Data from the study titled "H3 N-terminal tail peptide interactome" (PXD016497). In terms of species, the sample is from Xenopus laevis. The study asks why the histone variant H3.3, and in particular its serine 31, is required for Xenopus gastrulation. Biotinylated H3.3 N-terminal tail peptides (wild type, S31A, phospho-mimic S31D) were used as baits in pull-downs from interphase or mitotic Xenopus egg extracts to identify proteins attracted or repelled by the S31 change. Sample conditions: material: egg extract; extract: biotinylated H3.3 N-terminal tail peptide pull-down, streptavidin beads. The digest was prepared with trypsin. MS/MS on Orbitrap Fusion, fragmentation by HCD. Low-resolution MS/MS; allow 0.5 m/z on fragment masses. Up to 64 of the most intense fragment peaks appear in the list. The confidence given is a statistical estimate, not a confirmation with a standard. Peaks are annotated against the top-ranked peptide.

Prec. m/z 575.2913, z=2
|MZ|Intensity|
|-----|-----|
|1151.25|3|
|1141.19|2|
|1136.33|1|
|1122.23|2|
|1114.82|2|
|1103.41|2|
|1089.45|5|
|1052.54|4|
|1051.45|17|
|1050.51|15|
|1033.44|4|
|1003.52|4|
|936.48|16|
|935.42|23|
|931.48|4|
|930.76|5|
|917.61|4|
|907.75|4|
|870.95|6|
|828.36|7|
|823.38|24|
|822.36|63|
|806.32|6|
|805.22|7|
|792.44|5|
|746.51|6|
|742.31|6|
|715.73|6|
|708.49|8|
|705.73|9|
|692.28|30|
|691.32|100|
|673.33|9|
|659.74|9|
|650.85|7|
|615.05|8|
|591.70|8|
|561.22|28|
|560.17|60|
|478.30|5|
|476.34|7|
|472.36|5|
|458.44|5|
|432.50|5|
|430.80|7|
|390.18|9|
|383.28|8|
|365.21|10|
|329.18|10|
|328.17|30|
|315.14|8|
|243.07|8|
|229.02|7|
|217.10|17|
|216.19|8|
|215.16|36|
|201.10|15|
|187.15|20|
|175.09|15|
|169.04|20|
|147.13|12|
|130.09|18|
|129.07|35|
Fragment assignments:
175.09,y1
390.18,y3
560.17,y5
691.32,y6
822.36,y7
935.42,y8
1050.51,y9
215.16,b2
328.17,b3
673.33,y6-H2O
1033.44,y9-NH3
742.31,b7-H2O
187.15,a2
561.22,y5 isotope
692.28,y6 isotope
823.38,y7 isotope
936.48,y8 isotope
Matches:
1) VDLMMGINTR, 99%
Elemental formula: C47H84N14O15S2
Theoretical neutral mass: 1148.5682 Da
Precursor mass error: -0.1 ppm
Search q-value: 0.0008
Protein match: Hydroxysteroid dehydrogenase-like protein 2 (hsdl2, Q6PAY8)
Organism: Xenopus laevis
Order not shown by the fragments: G6-I7, N8-T9